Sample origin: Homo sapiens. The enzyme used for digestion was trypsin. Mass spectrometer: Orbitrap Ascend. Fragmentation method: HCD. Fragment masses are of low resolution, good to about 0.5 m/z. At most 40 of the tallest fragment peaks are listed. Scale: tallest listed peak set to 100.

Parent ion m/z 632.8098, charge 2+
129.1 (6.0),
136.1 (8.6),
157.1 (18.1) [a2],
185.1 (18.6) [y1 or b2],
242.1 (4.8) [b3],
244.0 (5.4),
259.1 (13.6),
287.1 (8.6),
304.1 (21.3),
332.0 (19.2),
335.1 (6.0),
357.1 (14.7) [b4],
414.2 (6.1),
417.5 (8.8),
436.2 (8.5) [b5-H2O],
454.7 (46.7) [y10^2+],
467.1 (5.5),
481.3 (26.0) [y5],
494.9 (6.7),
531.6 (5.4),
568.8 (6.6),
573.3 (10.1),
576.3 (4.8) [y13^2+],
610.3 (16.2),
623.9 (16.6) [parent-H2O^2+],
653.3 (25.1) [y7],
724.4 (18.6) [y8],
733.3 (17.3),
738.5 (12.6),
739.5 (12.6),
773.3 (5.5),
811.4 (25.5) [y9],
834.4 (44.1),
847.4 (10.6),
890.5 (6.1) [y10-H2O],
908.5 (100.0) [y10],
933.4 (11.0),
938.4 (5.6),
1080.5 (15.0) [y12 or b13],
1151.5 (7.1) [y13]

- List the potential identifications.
  LAGDPSAGDGAAPR[+10.0083] (very strong)

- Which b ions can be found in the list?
  b3 and b4.

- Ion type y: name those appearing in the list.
  y5, y7, y8, y9, y10 and y13.

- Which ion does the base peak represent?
  Peak at m/z 908.5, assigned y10: the last 10 residues (PSAGDGAAPR), charge 1+.